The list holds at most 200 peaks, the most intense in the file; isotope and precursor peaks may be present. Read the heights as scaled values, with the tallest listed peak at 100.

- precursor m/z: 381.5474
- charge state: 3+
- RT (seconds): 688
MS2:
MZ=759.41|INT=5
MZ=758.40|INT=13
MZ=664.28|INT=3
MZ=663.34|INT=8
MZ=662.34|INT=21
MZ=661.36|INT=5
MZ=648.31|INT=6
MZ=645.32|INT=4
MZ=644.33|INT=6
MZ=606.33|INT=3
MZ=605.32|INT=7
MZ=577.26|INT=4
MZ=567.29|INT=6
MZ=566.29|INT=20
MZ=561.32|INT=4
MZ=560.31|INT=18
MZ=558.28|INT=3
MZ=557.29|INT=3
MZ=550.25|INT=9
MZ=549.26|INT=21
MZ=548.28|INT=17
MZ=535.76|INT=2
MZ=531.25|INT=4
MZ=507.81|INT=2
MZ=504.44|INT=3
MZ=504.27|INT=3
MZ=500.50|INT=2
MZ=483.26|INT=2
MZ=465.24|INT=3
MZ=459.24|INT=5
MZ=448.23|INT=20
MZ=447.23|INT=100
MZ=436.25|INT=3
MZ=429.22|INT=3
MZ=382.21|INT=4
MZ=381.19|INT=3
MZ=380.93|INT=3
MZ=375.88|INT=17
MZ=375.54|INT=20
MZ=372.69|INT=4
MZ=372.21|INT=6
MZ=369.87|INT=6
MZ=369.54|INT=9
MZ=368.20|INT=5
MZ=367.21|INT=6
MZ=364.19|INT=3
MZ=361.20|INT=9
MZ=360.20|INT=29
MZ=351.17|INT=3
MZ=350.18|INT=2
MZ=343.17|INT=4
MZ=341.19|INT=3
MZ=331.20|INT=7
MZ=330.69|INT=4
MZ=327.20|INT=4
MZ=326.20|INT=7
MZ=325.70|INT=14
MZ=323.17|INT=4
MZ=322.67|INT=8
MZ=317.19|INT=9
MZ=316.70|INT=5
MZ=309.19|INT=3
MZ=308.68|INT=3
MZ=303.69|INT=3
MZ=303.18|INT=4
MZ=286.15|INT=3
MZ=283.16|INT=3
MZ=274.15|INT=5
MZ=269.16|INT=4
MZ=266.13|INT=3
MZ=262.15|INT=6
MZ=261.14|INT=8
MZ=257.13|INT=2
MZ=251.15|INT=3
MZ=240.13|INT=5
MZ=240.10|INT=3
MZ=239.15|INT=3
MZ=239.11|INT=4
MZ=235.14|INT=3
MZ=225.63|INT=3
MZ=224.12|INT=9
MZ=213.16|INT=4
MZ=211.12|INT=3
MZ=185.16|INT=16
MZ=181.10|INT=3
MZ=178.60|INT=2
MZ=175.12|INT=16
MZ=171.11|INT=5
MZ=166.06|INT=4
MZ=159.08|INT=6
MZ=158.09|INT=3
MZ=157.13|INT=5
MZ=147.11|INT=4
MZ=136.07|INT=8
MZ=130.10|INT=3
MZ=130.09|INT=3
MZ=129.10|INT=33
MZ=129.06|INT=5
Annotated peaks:
* 175.12 = y1 +R
* 303.18 = y2 +Q
* 360.20 = y3 +G
* 447.23 = y4 +S
* 224.12 = y4++
* 560.31 = y5 +L
* 661.36 = y6 +T
* 758.40 = y7 +P
* 257.13 = b2 +QQ
* 158.09 = y1-NH3
* 286.15 = y2-NH3
* 343.17 = y3-NH3
* 429.22 = y4-H2O
* 644.33 = y6-NH3
* 322.67 = y6-NH3++
* 239.11 = b2-H2O
* 240.10 = b2-NH3
* 367.21 = b3-H2O
* 368.20 = b3-NH3
* 465.24 = b4-NH3
* 566.29 = b5-NH3
* 283.16 = b5-H2O++
* 375.54 = precursor-H2O+++
* 309.19 = int. KPT-H2O
* 327.20 = int. KPT
* 323.17 = y6-NH3++ isotope
* 361.20 = y3 isotope
* 375.88 = precursor-H2O+++ isotope
* 448.23 = y4 isotope
* 567.29 = b5-NH3 isotope
* 759.41 = y7 isotope
Best match: QQKPTLSGQR (confidence 0.99)
Precursor error: +0.0 ppm | Backbone bonds with an ion: 8 of 9 | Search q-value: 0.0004 | Protein's organism: Homo sapiens | Measured neutral mass: 1141.620 Da

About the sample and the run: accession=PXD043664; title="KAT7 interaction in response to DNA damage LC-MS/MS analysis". The material is from Homo sapiens. Protease: trypsin. Instrument: Orbitrap Exploris 480; fragmentation: HCD.